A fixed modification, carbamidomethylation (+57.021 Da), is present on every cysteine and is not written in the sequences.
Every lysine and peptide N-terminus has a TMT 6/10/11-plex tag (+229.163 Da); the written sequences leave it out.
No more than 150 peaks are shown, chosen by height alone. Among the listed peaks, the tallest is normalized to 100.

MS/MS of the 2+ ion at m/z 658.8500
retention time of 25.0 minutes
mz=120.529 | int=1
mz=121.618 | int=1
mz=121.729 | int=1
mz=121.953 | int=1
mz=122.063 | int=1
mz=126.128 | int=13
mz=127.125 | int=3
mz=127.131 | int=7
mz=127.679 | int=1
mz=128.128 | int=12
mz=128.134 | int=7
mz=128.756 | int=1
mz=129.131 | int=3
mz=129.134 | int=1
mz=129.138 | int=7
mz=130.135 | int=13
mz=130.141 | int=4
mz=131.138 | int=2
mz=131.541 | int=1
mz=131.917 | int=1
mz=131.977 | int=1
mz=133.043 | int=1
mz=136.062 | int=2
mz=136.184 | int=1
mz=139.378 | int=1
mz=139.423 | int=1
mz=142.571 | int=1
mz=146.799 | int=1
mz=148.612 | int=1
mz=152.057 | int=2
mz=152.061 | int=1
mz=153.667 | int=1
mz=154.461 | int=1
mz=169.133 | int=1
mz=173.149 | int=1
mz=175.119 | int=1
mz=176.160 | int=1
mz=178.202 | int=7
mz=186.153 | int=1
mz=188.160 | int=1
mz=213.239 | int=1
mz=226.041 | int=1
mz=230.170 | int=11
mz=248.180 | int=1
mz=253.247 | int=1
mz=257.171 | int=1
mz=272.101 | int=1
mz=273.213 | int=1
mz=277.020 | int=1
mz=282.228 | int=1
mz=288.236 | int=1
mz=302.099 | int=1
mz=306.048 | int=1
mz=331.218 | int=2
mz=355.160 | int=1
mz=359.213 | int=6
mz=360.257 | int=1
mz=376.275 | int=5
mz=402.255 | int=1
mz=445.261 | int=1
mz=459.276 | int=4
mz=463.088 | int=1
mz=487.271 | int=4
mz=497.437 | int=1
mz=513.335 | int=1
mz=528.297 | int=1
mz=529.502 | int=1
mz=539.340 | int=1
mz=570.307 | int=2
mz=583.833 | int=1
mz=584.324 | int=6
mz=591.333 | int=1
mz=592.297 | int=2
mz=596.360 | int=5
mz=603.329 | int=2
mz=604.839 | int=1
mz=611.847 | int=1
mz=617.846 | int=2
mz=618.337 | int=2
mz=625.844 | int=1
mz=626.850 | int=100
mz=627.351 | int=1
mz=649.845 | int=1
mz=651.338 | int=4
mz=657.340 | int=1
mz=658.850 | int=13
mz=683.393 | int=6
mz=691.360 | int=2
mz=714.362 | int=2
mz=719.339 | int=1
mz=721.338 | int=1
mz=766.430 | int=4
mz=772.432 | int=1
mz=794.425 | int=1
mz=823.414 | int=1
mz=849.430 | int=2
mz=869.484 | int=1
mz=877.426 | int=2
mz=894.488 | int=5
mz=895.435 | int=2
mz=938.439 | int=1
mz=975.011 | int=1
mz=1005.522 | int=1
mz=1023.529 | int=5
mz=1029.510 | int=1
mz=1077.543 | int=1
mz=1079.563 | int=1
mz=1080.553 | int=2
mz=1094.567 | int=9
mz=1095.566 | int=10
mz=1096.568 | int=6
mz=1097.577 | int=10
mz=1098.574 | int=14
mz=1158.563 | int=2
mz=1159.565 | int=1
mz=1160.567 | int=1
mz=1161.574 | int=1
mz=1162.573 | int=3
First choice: EQM[Oxidation]SGYK
Certainty: 0.90
Error: +0.5 ppm | Cleavages seen: 6 of 6 | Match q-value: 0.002 | Measured neutral mass: 1315.685 Da
Annotation: 626.850 [precursor-64(2+)], 658.850 [precursor(2+)], 126.128 [tag reporter], 130.135 [tag reporter], 128.128 [tag reporter], 230.170 [tag ion], 128.134 [tag reporter], 127.131 [tag reporter], 129.138 [tag reporter], 359.213 [b1], 683.393 [y4], 894.488 [y6-64], 376.275 [y1], 596.360 [y3], 459.276 [a2], 766.430 [y5-64], 487.271 [b2], 130.141 [tag reporter], 129.131 [tag reporter], 127.125 [tag reporter], 331.218 [a1], 714.362 [b5-64], 131.138 [tag reporter], 877.426 [b6-64], 570.307 [b3-64], 539.340 [y2], 657.340 [b4-64], 627.351 [precursor-64(2+) iso1], 649.845 [precursor-18(2+)], 721.338 [b4], 129.134 [tag reporter]
Likely co-fragmented peptide: SQM[Oxidation]PQECPVCHK (3+), giving 445.261 [b2], 513.335 [y2], 592.297 [b3], 772.432 [y4], 869.484 [y5], 1158.563 [y7]

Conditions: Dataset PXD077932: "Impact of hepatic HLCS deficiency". This one is from Mus musculus. Study of how liver-specific loss of the biotin ligase Hlcs, which removes all biotin-dependent carboxylation, changes the liver proteome. Livers of 24 h fasted Hlcs floxed mice injected with eGFP (control) or iCre virus were pooled in one TMT 10-plex set and fractionated into 24 fractions. Sample details: run type: fraction series; material: liver; genotype: Hlcs floxed; time: 24 h fasted; tmt mix: eGFP-injected control and iCre-injected Hlcs liver knockout; fraction: 18. Proteolytic enzyme: trypsin. Instrument: Orbitrap Fusion Lumos, HCD.